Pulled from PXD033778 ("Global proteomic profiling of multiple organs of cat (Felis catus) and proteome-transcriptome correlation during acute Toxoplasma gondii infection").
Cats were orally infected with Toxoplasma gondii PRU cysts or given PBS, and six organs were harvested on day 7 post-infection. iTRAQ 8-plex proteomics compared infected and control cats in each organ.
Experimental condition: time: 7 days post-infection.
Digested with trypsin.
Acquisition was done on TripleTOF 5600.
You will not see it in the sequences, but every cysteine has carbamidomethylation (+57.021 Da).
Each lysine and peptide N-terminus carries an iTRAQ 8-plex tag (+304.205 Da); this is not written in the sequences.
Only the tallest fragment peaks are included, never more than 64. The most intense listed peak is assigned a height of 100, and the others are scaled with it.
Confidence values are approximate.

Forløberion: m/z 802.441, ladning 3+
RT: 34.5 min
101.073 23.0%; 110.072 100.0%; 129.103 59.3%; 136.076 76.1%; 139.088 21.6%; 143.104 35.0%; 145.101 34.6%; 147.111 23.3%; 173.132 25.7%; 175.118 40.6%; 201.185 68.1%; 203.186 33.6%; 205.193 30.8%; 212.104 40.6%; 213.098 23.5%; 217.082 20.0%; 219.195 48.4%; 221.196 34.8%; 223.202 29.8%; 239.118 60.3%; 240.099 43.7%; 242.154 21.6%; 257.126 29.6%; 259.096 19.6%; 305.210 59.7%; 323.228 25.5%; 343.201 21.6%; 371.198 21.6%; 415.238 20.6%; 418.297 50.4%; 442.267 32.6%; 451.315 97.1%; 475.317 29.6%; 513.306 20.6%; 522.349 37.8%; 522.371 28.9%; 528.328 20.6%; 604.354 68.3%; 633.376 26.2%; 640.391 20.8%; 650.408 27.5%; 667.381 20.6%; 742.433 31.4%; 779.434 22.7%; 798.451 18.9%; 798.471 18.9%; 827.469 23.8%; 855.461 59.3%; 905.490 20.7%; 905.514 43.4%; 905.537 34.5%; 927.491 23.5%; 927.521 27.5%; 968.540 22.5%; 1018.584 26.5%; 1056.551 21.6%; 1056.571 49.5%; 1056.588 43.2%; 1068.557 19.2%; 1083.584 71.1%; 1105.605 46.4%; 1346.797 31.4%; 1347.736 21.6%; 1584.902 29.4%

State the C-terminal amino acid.
The residue is lysine (K).

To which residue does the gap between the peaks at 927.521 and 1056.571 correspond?
With a residue mass of 129.043, glutamate (E) matches the gap of 129.050.

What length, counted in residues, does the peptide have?
16 residues.

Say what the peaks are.
- imm H, 110.072
- y1, 451.315
- whole tag, 305.210
- b7, 1056.571
- y2, 522.349
- b1, 442.267
- y3, 650.408
- b6, 927.521
- y3-NH3, 633.376
- b4²⁺, 343.201
- b2, 513.306
- b4-H2O, 667.381
- b5, 798.471

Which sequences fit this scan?
HATALEELSEQLEQAK [99%]

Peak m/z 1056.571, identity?
You are looking at b7 at m/z 1056.571, which corresponds to the first 7 residues (HATALEE), charge 1+.

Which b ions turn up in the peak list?
b1, b2, b4, b5, b6 and b7.

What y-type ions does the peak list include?
y1, y2 and y3.

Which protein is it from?
Myosin heavy chain 10 (MYH10, A0ABI7Z1Y0), residues 1222 to 1237.